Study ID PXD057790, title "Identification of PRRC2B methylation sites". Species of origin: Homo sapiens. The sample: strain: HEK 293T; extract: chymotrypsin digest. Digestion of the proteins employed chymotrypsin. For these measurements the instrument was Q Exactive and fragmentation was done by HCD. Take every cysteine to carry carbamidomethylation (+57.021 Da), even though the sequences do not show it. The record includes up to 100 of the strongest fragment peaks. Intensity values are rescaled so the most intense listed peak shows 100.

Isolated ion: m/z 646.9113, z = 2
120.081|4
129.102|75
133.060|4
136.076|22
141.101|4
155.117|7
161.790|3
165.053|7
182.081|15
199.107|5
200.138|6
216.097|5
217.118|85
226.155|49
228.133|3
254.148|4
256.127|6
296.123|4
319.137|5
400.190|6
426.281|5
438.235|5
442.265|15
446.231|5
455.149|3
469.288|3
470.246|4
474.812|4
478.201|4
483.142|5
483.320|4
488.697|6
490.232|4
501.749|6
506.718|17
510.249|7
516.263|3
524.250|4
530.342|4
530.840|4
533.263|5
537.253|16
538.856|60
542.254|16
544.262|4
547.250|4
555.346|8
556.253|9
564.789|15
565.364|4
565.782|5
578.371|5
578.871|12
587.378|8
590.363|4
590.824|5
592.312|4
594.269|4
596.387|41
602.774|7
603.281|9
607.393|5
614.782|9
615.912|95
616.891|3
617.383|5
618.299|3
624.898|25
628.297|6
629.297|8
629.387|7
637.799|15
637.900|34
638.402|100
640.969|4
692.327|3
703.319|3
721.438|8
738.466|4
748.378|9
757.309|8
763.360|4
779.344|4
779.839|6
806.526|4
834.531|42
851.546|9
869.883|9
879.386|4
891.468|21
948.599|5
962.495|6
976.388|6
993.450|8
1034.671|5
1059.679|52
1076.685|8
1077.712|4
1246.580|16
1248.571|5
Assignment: IAQRRILPKPT
Confidence in the match: 0.99
Modified residues: none; Molecular formula: C58H105N19O14; Calculated mass: 1291.8088 Da; Precursor error: -0.6 ppm; Explained intensity: 39%; Backbone bonds with an ion: 7 of 10; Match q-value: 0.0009
Fragment annotation: p-NH3^2 = 638.402, y2 = 217.118, b9^2 = 538.856, b9-NH3 = 1059.679, b7-NH3 = 834.531, p-H2O^2 = 637.900, y4 = 442.265, b10-NH3^2 = 578.871, b7 = 851.546, b10^2 = 587.378, y5 = 555.346, b6-NH3 = 721.438, b9 = 1076.685, b7^2 = 426.281, b8 = 948.599, y2-H2O = 199.107, b10-H2O^2 = 578.371, b9-NH3^2 iso1 = 530.840, b6 = 738.466, y7-H2O = 806.526, y10^2 = 590.363, b9-NH3^2 = 530.342, b8^2 = 474.812, b4 = 469.288